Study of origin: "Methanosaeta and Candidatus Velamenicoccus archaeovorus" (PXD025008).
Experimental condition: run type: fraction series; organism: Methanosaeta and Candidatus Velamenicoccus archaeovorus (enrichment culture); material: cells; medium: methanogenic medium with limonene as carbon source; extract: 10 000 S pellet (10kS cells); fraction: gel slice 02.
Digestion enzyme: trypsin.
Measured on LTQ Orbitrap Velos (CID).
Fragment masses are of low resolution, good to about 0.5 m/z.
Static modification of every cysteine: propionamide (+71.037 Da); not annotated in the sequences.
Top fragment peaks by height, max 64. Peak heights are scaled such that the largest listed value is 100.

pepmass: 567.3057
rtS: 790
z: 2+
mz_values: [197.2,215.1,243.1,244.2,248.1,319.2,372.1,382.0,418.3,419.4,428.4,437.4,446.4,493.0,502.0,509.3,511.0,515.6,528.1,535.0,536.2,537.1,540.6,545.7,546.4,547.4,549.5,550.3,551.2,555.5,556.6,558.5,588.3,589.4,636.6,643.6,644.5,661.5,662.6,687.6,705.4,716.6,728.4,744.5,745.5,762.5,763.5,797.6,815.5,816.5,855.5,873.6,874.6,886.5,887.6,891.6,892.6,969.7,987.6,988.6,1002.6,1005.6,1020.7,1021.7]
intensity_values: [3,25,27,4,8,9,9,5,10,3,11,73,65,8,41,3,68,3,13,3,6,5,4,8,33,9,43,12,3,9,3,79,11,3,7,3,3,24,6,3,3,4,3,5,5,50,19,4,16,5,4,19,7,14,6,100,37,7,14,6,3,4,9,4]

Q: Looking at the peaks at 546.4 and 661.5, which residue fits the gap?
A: The step is 115.1; aspartate (D) has residue mass 115.0 and matches it.

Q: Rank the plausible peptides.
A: LEETDKVATK - 0.99

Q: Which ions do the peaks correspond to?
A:
  891.6 y8
  558.5 precursor-H2O++
  437.4 y8-H2O++
  511.0 y9++
  446.4 y8++
  762.5 y7
  502.0 y9-H2O++
  892.6 y8 13C
  546.4 y5
  243.1 b2
  215.1 a2
  661.5 y6
  763.5 y7 13C
  873.6 y8-H2O
  815.5 b7
  886.5 b8
  987.6 b9
  588.3 b5
  418.3 y4
  547.4 y5 13C
  319.2 y3
  372.1 b3
  1020.7 y9
  248.1 y2
  969.7 b9-H2O
  887.6 b8 13C
  988.6 b9 13C
  662.6 y6 13C
  744.5 y7-H2O
  816.5 b7 13C
  1021.7 y9 13C
  797.6 b7-H2O
  419.4 y4 13C
  1002.6 y9-H2O
  589.4 b5 13C

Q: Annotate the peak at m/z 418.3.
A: Ion y4 is the peak at m/z 418.3: the last 4 residues (VATK), charge 1+.

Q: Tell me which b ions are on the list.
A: b2, b3, b5, b7, b8 and b9.

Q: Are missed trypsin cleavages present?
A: Yes; the enzyme missed 1, after K6.